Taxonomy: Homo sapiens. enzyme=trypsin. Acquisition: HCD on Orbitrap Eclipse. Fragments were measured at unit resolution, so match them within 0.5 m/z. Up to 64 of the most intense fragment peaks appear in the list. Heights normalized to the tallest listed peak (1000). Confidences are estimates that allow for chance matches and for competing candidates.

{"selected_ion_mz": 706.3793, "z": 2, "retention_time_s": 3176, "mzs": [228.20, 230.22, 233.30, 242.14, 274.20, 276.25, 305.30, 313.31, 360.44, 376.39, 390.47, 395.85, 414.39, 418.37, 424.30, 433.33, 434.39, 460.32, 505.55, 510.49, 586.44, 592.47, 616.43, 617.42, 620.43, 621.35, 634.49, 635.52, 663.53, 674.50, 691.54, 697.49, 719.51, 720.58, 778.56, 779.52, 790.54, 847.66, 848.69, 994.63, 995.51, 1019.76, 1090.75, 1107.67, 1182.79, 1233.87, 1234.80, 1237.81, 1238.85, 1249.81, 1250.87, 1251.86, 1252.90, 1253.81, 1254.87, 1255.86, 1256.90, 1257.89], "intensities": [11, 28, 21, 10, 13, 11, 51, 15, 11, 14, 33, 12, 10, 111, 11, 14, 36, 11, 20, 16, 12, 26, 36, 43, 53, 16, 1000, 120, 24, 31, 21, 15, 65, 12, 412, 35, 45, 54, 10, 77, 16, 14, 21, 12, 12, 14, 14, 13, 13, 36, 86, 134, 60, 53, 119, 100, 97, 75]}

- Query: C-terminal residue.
  It is arginine (R).

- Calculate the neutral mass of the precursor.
  Computed: 1410.744 Da. Method: (m/z − 1.00728) × 2.

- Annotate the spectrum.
  634.49  y6
994.63  y10
418.37  b1
592.47  b3
663.53  b4
778.56  b5
1090.75  b9
305.30  y2-NH3
616.43  y6-H2O
617.42  y6-NH3
390.47  a1
847.66  a6
779.52  b5 isotope
995.51  y10 isotope

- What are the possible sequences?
  [+304.2071]-ISSADPSGAFR
Confidence: almost certain, 99%
Lower-ranked matches: none

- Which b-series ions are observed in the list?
  b1, b3, b4, b5 and b9.

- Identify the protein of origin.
  Laminin subunit beta-3 (LAMB3, Q13751), residues 706 to 716.

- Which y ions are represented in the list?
  y6 and y10.

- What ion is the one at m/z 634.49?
  m/z: 634.49 | Ion: y6 | Description: the last 6 residues (PSGAFR), charge 1+